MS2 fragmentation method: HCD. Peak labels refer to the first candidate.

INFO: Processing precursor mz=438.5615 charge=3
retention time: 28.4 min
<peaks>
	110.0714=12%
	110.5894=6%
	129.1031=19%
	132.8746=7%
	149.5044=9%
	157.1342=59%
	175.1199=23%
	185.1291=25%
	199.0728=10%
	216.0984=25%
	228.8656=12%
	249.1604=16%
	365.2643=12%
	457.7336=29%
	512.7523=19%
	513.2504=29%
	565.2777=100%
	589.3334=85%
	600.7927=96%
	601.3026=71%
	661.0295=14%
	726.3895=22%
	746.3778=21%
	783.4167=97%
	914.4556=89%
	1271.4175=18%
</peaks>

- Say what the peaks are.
  175.1199	y1 +R
589.3334	y5
726.3895	y6 +H
783.4167	y7 +G
914.4556	y8 +M
457.7336	y8^2
565.2777	y10^2 +SQ
600.7927	y11^2 +A
185.1291	b2 +IA
512.7523	y9-H2O^2
513.2504	b5-H2O
157.1342	a2
216.0984	internal-SQ
110.0714	imm. H

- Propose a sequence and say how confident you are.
  IASQMGHSEVVR
Posterior probability: 99%

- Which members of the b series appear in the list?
  b2.

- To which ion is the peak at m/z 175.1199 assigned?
  The ion at m/z 175.1199 is y1, corresponding to the last residue (R), charge 1+.